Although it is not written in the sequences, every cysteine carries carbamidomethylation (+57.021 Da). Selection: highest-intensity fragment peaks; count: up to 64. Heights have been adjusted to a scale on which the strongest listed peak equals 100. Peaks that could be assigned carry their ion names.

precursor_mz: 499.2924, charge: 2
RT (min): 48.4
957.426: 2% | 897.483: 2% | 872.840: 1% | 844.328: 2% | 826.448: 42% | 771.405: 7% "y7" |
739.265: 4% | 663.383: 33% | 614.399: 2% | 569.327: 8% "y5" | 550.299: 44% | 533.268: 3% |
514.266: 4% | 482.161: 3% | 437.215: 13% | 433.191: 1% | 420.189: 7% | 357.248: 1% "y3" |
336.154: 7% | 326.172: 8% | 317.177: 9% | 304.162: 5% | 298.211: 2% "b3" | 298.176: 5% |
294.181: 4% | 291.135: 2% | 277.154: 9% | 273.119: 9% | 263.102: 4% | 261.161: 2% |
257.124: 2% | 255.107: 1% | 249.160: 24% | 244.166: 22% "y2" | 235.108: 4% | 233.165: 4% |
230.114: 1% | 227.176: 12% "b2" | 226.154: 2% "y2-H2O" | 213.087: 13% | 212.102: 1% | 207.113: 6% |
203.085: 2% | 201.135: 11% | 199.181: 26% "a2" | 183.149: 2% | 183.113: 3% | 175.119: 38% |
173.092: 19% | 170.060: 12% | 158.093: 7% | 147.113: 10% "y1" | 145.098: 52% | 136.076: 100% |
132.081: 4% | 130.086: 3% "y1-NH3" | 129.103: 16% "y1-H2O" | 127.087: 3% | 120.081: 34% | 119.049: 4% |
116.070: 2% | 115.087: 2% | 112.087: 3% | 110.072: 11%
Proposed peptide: LLAMPDIPK
ID confidence: 0.90
Mods: none
Molecular formula: C46H80N10O12S
Calculated monoisotopic mass: 996.5678 Da
Source protein: DHH super (TPE_0165, S6A2I0)
Position in protein: 129-137
Order taken from the database: P5-D6
Apparently also in the isolation window: TAYLLFDR/2 at m/z 499.77, with 173.09 b2; 175.12 y1; 336.15 b3; 437.22 y3; 550.30 y4; 663.38 y5; 826.45 y6; 897.48 y7

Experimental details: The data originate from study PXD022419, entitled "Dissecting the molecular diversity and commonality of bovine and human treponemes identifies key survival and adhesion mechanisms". The sample: organism: Treponema pedis; material: cell pellet. Protein digestion was performed with trypsin. Recorded on Q Exactive.